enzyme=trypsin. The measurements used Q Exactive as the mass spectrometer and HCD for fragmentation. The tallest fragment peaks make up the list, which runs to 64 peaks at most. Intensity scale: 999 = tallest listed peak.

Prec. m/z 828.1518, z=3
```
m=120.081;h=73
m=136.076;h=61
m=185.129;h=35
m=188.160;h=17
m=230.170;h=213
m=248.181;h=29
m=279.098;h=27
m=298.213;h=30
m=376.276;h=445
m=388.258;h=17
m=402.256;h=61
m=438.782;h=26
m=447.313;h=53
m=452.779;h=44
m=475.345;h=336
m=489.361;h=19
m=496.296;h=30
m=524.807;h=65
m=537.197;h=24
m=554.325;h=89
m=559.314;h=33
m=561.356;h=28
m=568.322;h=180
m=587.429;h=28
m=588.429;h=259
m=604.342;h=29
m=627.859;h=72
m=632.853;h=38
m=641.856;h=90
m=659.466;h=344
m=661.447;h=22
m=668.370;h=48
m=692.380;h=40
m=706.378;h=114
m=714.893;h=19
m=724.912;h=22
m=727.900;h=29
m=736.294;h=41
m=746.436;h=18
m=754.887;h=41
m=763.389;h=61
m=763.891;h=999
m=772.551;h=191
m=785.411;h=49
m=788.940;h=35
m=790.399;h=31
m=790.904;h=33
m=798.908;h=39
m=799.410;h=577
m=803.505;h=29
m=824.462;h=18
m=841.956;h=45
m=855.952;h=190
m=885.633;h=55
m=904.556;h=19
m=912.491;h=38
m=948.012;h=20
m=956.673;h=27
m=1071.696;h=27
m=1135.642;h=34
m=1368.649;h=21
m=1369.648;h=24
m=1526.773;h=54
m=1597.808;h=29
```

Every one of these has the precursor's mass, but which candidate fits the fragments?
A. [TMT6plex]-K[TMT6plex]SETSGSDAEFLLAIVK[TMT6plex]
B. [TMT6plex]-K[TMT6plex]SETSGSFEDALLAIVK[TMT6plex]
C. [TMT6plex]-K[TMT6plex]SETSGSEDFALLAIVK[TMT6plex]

[TMT6plex]-K[TMT6plex]SETSGSFEDALLAIVK[TMT6plex], choice B. b and y ion matches: 21 for A, 27 for B and 25 for C.

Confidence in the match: 99%
Annotated peaks: 120.081 (immonium F); 185.129 (AL internal); 230.170 (cleaved tag); 298.213 (ALL internal); 376.276 (y1); 402.256 (b3^2); 452.779 (b4^2); 475.345 (y2); 496.296 (b5^2); 524.807 (b6^2); 559.314 (b7-18^2); 568.322 (b7^2); 587.429 (b1); 588.429 (y3); 632.853 (b8-18^2); 641.856 (b8^2); 659.466 (y4); 706.378 (b9^2); 746.436 (y12^2); 754.887 (b10-18^2); 763.891 (b10^2); 772.551 (y5); 790.399 (b11-18^2); 790.904 (b11-17^2); 799.410 (b11^2); 803.505 (b3); 855.952 (b12^2); 885.633 (y6); 904.556 (b4); 912.491 (b13^2); 948.012 (b14^2); 956.673 (y7); 1071.696 (y8); 1135.642 (b7); 1526.773 (b10); 1597.808 (b11)